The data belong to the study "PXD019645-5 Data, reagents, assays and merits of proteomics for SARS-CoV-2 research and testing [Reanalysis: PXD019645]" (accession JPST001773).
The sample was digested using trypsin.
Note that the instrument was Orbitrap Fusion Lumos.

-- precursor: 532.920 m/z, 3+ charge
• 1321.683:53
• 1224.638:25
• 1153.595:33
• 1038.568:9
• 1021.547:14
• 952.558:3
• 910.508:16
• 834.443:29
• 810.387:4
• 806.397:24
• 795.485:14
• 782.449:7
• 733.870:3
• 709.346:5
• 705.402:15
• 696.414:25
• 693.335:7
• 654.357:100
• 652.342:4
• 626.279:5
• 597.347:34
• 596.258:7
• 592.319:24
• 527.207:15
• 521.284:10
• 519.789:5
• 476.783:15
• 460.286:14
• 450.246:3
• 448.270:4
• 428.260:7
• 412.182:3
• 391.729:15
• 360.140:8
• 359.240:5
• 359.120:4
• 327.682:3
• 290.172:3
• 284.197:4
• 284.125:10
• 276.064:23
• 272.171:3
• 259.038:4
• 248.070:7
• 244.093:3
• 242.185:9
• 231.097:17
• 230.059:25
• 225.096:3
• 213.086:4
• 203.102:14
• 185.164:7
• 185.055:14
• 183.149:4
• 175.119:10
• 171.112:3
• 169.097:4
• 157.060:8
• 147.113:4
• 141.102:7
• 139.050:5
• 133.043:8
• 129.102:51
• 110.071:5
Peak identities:
| m/z | ion |
|---|---|
| 175.119 | y1+ |
| 359.240 | y3+ |
| 460.286 | y4+ |
| 597.347 | y5+ |
| 696.414 | y6+ |
| 795.485 | y7+ |
| 910.508 | y8+ |
| 1038.568 | y9+ |
| 519.789 | y9++ |
| 1153.595 | y10+ |
| 1224.638 | y11+ |
| 1321.683 | y12+ |
| 276.064 | b2+ |
| 290.172 | y5-H2O++ |
| 1021.547 | y9-NH3+ |
| 652.342 | y12-H2O++ |
| 133.043 | a1+ |
| 248.070 | a2+ |
| 284.125 | DPA internal |
| 359.120 | DQD internal |
| 412.182 | PADQ internal |
| 527.207 | PADQD internal |
| 626.279 | PADQDV internal |
| 110.071 | imm. H |
Call: C[Carbamidomethyl]DPADQDVVHTALR - 0.99
Elemental formula: C65H105N21O24S | Calculated mass: 1595.7362 Da | Intensity explained: 41% | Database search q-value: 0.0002